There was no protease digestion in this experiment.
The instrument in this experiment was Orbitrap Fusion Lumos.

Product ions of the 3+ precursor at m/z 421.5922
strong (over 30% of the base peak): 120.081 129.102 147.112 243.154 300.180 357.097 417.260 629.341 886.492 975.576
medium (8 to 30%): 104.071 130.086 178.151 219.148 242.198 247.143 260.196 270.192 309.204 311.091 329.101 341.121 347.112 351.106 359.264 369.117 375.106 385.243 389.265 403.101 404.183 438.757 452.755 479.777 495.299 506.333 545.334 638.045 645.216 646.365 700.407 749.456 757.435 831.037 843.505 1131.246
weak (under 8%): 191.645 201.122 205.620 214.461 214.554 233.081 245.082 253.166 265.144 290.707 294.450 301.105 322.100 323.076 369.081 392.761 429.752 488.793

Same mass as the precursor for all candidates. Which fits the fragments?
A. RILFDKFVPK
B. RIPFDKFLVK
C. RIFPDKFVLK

Choose C, RIFPDKFVLK. b and y ions that find a matching peak: 2 for A, 8 for B and 10 for C.

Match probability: 99%
Fragment assignments: 120.081 -> imm. F, 129.102 -> y1-H2O, 130.086 -> y1-NH3, 147.112 -> y1, 219.148 -> int(FV-CO), 242.198 -> a2, 247.143 -> int(FV), 253.166 -> b2-NH3, 260.196 -> y2, 270.192 -> b2, 309.204 -> y5-NH3^2+, 359.264 -> y3, 389.265 -> a3, 417.260 -> b3, 452.755 -> b7^2+, 506.333 -> y4, 629.341 -> b5, 749.456 -> y6, 757.435 -> b6, 886.492 -> b7-H2O